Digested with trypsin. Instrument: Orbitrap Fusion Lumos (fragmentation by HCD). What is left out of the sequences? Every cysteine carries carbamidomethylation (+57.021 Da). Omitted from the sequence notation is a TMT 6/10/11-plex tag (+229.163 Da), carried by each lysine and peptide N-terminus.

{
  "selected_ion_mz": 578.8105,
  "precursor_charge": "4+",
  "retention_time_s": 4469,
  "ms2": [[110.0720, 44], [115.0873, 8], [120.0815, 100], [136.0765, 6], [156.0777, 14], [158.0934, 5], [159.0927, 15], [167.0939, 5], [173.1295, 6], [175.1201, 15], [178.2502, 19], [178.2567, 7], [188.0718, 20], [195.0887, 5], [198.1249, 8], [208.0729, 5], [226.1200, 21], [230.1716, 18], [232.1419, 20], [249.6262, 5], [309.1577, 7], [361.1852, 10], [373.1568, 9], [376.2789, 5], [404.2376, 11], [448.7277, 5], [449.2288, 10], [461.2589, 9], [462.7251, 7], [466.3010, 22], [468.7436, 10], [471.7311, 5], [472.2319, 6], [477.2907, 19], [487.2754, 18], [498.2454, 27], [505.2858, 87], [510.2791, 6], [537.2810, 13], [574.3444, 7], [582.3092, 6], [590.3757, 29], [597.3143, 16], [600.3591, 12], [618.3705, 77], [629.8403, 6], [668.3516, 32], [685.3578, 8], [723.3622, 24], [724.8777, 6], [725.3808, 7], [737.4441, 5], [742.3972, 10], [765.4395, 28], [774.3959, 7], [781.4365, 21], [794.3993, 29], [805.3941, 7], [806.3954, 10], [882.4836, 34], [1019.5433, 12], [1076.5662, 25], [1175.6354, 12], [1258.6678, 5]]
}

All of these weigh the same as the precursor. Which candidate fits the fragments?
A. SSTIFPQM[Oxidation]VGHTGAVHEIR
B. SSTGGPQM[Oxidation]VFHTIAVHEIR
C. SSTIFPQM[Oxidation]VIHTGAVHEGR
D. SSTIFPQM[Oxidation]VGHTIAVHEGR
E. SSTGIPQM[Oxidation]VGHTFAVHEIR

The answer is D, SSTIFPQM[Oxidation]VGHTIAVHEGR.

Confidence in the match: almost certain, 99%
Annotation:
110.0720  immonium H
120.0815  immonium F
158.0934  y1-NH3+
167.0939  int GH-CO
175.1201  y1+
195.0887  int GH
198.1249  int PQ-CO
226.1200  int PQ
230.1716  whole tag
232.1419  y2+
249.6262  y4++
361.1852  y3+
373.1568  int PQM[Oxidation]
404.2376  b2+
477.2907  a3+
487.2754  b3-H2O+
498.2454  y4+
505.2858  b3+
510.2791  y9++
590.3757  a4+
597.3143  y5+
600.3591  b4-H2O+
618.3705  b4+
668.3516  y6+
737.4441  a5+
742.3972  y14-CH4SO++
765.4395  b5+
774.3959  y14++
781.4365  y7+
882.4836  y8+
1019.5433  y9+
1076.5662  y10+
1175.6354  y11+
1258.6678  y12-CH4SO+